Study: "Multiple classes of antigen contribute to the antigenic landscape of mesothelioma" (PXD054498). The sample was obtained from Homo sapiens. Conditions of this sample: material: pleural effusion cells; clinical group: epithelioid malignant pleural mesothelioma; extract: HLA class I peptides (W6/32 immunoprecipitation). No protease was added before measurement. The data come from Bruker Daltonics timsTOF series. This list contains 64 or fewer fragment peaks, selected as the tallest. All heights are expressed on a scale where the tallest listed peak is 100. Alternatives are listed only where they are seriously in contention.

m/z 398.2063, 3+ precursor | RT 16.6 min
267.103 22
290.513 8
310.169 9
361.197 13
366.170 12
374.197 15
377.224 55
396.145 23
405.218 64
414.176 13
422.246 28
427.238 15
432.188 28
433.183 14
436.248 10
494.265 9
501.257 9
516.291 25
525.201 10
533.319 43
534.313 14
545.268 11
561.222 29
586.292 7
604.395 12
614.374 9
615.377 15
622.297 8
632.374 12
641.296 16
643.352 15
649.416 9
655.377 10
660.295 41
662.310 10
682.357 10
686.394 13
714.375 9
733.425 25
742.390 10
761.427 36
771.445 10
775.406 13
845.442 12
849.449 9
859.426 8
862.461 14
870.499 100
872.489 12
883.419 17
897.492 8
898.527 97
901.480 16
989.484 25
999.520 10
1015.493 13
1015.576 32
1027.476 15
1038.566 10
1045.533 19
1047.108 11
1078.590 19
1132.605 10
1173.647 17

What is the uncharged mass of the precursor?
1191.597 Da. Working: subtract the proton mass 1.00728 from the m/z, then multiply by 3.

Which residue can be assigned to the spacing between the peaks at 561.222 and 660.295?
Taking the difference yields 99.073, in agreement with valine (V), residue mass 99.068.

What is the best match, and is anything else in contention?
RTFKVEHEF
Conf.: secure

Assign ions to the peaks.
y3 at 432.188, y4 at 561.222, y5 at 660.295, b3 at 405.218, b4 at 533.319, b5 at 632.374, b6 at 761.427, y3-H2O at 414.176, b4-NH3 at 516.291, b5-H2O at 614.374, b5-NH3 at 615.377, a3 at 377.224, a5 at 604.395, a6 at 733.425, int. VEH at 366.170, int. EHE at 396.145, int. KVEH at 494.265, b4 iso1 at 534.313

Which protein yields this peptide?
PAN2-PAN3 deadenylation complex catalytic subunit PAN2 (PAN2, Q504Q3), residues 224 to 232.